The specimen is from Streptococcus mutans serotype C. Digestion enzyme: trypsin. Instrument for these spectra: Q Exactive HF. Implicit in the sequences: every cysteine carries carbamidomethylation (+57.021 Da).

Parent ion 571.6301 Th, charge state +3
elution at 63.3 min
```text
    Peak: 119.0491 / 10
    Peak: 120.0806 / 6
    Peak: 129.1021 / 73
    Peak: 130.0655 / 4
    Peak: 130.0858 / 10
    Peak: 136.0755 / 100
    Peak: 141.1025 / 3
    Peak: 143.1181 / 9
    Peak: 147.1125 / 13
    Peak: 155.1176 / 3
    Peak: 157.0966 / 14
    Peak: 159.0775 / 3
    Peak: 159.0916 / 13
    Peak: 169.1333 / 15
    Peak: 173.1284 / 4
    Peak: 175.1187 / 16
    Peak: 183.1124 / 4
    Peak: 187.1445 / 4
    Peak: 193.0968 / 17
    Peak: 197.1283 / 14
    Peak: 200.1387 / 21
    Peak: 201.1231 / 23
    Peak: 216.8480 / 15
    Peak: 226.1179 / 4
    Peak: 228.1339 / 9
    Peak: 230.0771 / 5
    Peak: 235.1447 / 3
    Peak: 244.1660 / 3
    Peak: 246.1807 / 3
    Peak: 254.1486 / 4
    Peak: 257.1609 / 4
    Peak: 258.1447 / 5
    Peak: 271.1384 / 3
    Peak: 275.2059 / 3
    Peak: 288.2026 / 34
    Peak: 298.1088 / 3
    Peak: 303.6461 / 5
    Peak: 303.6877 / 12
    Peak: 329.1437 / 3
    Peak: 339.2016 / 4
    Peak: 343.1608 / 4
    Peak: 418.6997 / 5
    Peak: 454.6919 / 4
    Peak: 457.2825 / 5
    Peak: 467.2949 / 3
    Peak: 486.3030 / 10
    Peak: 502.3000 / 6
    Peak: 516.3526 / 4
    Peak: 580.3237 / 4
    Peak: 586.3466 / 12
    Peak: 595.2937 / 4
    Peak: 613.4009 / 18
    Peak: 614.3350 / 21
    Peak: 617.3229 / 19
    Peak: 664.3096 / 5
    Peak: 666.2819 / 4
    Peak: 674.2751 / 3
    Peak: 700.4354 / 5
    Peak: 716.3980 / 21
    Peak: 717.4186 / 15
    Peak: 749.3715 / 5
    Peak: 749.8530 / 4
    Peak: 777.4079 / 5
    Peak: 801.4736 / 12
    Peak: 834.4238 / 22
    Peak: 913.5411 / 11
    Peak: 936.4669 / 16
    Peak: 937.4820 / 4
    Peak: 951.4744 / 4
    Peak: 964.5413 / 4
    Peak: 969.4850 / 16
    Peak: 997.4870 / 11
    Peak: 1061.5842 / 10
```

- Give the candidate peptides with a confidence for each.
  LRGTWYGYVDNLQK
ID confidence: very strong

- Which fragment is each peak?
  [(147.1125, "y1"), (502.3000, "y4"), (617.3229, "y5"), (716.3980, "y6"), (936.4669, "y8"), (614.3350, "b5"), (777.4079, "b6"), (834.4238, "b7"), (997.4870, "b8"), (129.1021, "y1-H2O"), (130.0858, "y1-NH3"), (257.1609, "y2-H2O"), (258.1447, "y2-NH3"), (586.3466, "a5"), (329.1437, "VDN internal"), (343.1608, "DNL internal"), (136.0755, "imm. Y"), (159.0916, "imm. W")]
Further peaks fit a co-eluting peptide: GVNIEAVHFASPPYTSPGALKK/4 at m/z 571.56, with b2 157.0966, b3 271.1384, y2 275.2059, y5 516.3526, y6 613.4009, y7 700.4354, y9 964.5413